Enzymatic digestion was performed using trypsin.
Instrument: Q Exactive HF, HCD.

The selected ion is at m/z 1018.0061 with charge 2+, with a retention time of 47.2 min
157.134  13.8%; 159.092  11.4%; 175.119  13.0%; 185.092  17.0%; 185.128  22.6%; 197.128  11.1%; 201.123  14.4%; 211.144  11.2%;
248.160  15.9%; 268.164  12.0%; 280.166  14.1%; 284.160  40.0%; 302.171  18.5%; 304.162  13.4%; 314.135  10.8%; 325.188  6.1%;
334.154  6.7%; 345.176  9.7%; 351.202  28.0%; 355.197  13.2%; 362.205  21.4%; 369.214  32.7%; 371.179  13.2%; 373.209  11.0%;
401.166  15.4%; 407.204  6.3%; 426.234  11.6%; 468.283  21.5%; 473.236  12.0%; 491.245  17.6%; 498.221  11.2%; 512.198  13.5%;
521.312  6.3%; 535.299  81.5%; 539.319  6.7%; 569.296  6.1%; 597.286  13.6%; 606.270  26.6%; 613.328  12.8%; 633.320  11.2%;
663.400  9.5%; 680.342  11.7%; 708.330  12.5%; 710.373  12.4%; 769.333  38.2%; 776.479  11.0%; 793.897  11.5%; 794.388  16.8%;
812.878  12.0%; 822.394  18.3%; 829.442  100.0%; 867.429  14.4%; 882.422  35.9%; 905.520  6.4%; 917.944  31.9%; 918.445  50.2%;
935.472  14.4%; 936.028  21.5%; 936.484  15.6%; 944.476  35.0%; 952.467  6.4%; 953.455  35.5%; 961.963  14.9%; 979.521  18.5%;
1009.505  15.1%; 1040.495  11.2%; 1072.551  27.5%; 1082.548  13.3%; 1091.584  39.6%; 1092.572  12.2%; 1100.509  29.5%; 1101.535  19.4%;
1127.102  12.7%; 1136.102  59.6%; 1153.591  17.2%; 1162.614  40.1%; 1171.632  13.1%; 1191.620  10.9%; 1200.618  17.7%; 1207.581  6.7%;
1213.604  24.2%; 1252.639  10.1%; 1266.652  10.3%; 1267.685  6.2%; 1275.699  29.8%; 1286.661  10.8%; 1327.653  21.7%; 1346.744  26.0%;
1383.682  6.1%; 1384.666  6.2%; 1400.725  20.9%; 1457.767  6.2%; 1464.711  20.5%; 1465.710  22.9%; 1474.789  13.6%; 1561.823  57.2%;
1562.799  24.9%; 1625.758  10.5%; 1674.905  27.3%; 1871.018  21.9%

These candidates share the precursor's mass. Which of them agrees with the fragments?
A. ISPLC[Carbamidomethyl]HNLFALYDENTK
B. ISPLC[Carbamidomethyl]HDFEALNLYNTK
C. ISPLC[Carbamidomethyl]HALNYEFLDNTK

(A)

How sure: almost certain
Marked peaks: 201.123 is b2, 248.160 is y2, 280.166 is b3-H2O, 345.176 is y3-NH3, 362.205 is y3, 473.236 is y4-H2O, 491.245 is y4, 606.270 is y5, 769.333 is y6, 812.878 is y13(2+), 822.394 is b7, 882.422 is y7, 917.944 is y15(2+), 918.445 is b8-NH3, 935.472 is b8, 936.484 is b8 iso1, 952.467 is y16-H2O(2+), 953.455 is y8, 1009.505 is prec-NH3(2+), 1082.548 is b9, 1100.509 is y9, 1153.591 is b10, 1213.604 is y10, 1266.652 is b11, 1327.653 is y11, 1464.711 is y12, 1465.710 is y12 iso1